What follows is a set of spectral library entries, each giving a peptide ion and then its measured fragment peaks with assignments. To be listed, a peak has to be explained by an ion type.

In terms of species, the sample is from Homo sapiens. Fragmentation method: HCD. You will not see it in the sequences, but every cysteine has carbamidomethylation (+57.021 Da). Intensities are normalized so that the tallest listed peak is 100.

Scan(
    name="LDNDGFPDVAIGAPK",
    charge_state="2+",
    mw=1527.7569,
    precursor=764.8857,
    msms=[
    (120.083,5.1,"immonium F"),
    (129.103,5.0,"y(1)-H2O"),
    (147.115,2.1,"y(1)"),
    (201.126,2.4,"a(2)"),
    (229.118,5.4,"b(2)"),
    (230.078,6.0,"internal-DN"),
    (242.153,2.5,"internal-AIG"),
    (244.166,11.4,"y(2)"),
    (287.099,5.4,"internal-NDG"),
    (315.206,2.4,"y(3)"),
    (343.164,4.9,"b(3)"),
    (345.106,1.9,"internal-DND"),
    (372.225,11.2,"y(4)"),
    (434.169,5.2,"internal-NDGF"),
    (458.189,11.0,"b(4)"),
    (485.308,4.1,"y(5)"),
    (497.204,2.3,"b(5)-H2O"),
    (498.184,3.3,"b(5)-NH3"),
    (515.214,2.4,"b(5)"),
    (556.349,7.1,"y(6)"),
    (634.289,7.5,"a(6)"),
    (644.275,2.5,"b(6)-H2O"),
    (645.254,13.9,"b(6)-NH3"),
    (650.835,1.9,"y(13)^2"),
    (655.419,3.5,"y(7)"),
    (662.281,12.0,"b(6)"),
    (755.878,4.3,"prec-H2O^2"),
    (756.379,7.1,"prec-NH3^2"),
    (849.472,3.6,"y(9)-H2O"),
    (867.496,100.0,"y(9)"),
    (1014.565,6.3,"y(10)"),
    (1071.588,12.7,"y(11)"),
    (1186.605,4.8,"y(12)"),
    (1300.655,2.4,"y(13)")
]
)
Match probability: 99%

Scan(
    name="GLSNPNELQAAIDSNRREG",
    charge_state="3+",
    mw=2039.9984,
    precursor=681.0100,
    msms=[
    (143.118,28.9,"a(2)"),
    (171.113,15.3,"b(2)"),
    (202.082,6.2,"internal-SN"),
    (212.103,6.8,"internal-NP"),
    (240.134,6.8,"b(3)-H2O"),
    (244.093,1.4,"internal-NE"),
    (258.144,3.1,"b(3)"),
    (341.144,7.4,"internal-PNE"),
    (354.178,3.6,"b(4)-H2O"),
    (359.683,6.5,"y(6)^2"),
    (372.188,1.7,"b(4)"),
    (417.197,1.5,"y(7)^2"),
    (509.258,3.2,"y(9)^2"),
    (544.773,8.9,"y(10)^2"),
    (599.801,2.5,"y(11)-H2O^2"),
    (600.293,8.9,"y(11)-NH3^2"),
    (608.804,16.0,"y(11)^2"),
    (665.345,22.9,"y(12)^2"),
    (718.354,8.5,"y(6)"),
    (720.859,3.8,"y(13)-H2O^2"),
    (729.865,16.7,"y(13)^2"),
    (778.378,2.7,"y(14)-NH3^2"),
    (786.887,21.3,"y(14)^2"),
    (816.354,2.0,"y(7)-NH3"),
    (826.907,9.1,"y(15)-NH3^2"),
    (835.414,100.0,"y(15)^2"),
    (883.919,2.8,"y(16)-NH3^2"),
    (892.436,14.6,"y(16)^2"),
    (892.931,17.7,"y(16)^2 iso1"),
    (935.953,29.7,"y(17)^2"),
    (1199.579,2.6,"y(11)-NH3")
]
)
Match probability: 90%

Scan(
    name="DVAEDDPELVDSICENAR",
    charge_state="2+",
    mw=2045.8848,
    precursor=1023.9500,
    msms=[
    (175.119,6.7,"y(1)"),
    (187.108,30.3,"a(2)"),
    (201.088,30.0,"internal-AE"),
    (215.103,51.5,"b(2)"),
    (227.103,9.1,"internal-PE"),
    (231.061,6.6,"internal-DD"),
    (286.141,34.6,"b(3)"),
    (340.188,5.5,"internal-PEL"),
    (360.201,9.9,"y(3)"),
    (415.183,8.9,"b(4)"),
    (431.143,31.8,"internal-AEDD"),
    (489.243,5.1,"y(4)"),
    (530.209,6.8,"b(5)"),
    (554.283,6.6,"internal-PELVD"),
    (649.275,36.7,"y(5)"),
    (762.354,7.9,"y(6)"),
    (849.383,22.5,"y(7)"),
    (871.333,6.6,"b(8)"),
    (964.417,100.0,"y(8)"),
    (984.430,10.0,"b(9)"),
    (1063.490,67.8,"y(9)"),
    (1176.576,32.9,"y(10)"),
    (1305.616,7.5,"y(11)"),
    (1306.617,7.7,"y(11) iso1"),
    (1402.670,80.4,"y(12)"),
    (1517.696,15.1,"y(13)")
]
)
Match probability: 99%